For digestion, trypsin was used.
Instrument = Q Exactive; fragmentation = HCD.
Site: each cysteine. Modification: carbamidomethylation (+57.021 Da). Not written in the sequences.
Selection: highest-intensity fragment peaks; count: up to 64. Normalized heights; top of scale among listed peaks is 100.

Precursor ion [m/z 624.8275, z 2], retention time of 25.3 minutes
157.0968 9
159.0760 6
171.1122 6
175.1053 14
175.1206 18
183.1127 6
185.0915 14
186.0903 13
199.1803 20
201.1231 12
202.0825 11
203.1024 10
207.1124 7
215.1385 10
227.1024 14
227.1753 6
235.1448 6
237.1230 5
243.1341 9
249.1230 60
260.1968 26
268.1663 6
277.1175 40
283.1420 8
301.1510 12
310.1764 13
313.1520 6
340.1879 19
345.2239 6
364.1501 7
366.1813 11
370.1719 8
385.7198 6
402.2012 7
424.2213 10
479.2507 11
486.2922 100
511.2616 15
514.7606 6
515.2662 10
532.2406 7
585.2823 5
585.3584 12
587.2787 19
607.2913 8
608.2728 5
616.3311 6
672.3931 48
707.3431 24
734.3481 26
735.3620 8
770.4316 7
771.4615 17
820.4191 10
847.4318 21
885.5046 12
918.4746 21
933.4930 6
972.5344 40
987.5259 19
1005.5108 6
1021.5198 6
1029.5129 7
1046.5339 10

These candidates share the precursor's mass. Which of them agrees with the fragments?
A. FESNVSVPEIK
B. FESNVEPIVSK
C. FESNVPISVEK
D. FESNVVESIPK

Choice A (FESNVSVPEIK). Ion types: b and y; matched: 9 for A, 6 for B, 6 for C and 6 for D.

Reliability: very strong, 99%
Peaks accounted for: 249.1230 [a2] | 260.1968 [y2] | 277.1175 [b2] | 283.1420 [int SNV-H2O] | 301.1510 [int SNV] | 340.1879 [int PEI] | 364.1501 [b3] | 486.2922 [y4] | 585.3584 [y5] | 672.3931 [y6] | 771.4615 [y7] | 885.5046 [y8] | 972.5344 [y9]